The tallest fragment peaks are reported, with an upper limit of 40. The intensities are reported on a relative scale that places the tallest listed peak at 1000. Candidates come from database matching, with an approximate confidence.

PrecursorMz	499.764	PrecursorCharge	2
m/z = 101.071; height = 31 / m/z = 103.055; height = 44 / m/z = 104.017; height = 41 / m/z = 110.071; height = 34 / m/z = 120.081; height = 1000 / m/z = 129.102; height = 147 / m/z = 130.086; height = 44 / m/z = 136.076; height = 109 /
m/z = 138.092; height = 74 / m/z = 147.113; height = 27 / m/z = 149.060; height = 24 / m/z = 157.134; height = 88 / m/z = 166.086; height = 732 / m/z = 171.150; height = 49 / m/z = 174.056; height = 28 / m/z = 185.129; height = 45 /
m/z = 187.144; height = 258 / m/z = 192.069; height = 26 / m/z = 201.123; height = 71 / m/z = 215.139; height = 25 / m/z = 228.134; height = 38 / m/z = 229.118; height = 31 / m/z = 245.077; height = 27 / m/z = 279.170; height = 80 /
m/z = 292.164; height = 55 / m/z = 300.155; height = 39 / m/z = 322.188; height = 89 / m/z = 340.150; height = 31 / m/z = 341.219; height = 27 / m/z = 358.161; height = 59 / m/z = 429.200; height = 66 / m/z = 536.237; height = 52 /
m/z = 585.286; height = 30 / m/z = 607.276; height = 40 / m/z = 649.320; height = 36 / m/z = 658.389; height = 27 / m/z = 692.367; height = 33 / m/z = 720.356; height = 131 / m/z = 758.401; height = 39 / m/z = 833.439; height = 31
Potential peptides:
  YKEDIALF | confident, 98%
PTMs: none
Molecular formula: C48H71N9O14
Calculated monoisotopic mass: 997.5120 Da
Share of listed intensity explained: 70%
Bond coverage: 5 of 7
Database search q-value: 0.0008
Specificity: one end was not made by the enzyme
Labelled peaks:
| m/z | ion |
|---|---|
| 166.09 | y1 |
| 279.17 | y2 |
| 292.16 | b2 |
| 536.24 | b4 |
| 649.32 | b5 |
| 720.36 | b6 |
| 833.44 | b7 |
| 157.13 | internal-IA-28 |
| 185.13 | internal-IA |
| 201.12 | internal-DI-28 |
| 229.12 | internal-DI |
| 245.08 | internal-ED |
| 300.16 | internal-DIA |
| 340.15 | internal-EDI-18 |
| 358.16 | internal-EDI |
| 429.20 | internal-EDIA |
| 120.08 | Imm-F |
| 136.08 | Imm-Y |

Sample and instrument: Organism: Bacillus subtilis subsp. subtilis str. 168. The sample: strain: 168. Proteins were subjected to digestion with trypsin. The mass spectrometer was Q Exactive.